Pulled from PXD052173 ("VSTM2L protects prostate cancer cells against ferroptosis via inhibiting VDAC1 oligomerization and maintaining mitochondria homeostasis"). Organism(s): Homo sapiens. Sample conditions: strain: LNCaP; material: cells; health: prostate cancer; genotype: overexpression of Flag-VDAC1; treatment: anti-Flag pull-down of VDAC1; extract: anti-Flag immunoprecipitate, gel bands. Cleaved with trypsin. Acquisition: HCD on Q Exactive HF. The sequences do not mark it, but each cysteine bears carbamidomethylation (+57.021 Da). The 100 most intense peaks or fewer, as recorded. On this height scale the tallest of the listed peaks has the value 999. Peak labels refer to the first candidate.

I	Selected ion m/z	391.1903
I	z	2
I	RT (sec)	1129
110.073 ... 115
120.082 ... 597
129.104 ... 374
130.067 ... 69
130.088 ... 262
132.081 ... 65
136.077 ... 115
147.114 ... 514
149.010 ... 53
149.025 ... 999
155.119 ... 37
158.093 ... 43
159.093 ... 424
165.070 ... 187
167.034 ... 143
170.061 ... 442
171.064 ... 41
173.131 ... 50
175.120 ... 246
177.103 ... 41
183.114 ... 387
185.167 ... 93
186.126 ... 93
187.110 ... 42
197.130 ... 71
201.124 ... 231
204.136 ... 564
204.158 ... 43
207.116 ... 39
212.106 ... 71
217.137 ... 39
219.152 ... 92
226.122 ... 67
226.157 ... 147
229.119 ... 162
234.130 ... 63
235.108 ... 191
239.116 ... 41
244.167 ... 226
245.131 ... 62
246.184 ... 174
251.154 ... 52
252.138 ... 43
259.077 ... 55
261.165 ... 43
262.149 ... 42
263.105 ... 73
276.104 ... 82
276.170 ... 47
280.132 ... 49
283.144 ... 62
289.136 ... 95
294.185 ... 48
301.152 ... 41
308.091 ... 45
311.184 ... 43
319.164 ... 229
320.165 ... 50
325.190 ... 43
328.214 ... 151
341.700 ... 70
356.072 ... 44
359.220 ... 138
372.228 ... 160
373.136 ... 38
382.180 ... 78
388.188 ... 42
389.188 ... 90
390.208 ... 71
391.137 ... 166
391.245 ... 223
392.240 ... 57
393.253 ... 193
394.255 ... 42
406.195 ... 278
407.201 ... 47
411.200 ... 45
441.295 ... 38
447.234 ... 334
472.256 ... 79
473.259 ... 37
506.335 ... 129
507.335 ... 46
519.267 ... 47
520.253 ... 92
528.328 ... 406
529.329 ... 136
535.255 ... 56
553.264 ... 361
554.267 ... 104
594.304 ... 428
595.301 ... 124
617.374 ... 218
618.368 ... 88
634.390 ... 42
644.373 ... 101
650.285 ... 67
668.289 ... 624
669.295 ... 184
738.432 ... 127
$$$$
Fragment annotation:
147.11,y1
204.14,y2
319.16,y3
406.20,y4
553.26,y5
668.29,y6
229.12,b2
129.10,y1-H2O
130.09,y1-NH3
186.13,y2-H2O
187.11,y2-NH3
301.15,y3-H2O
388.19,y4-H2O
535.26,y5-H2O
650.29,y6-H2O
201.12,a2
382.18,precursor-H2O^2+
120.08,imm(F)
320.17,y3 iso1
407.20,y4 iso1
554.27,y5 iso1
669.30,y6 iso1
Shortlist:
1. IDFSDGK (99%)
Modified residues: none; Formula: C34H52N8O13; Mass error: +0.8 ppm; Share of listed intensity explained: 34%; Backbone bonds with an ion: 6 of 6; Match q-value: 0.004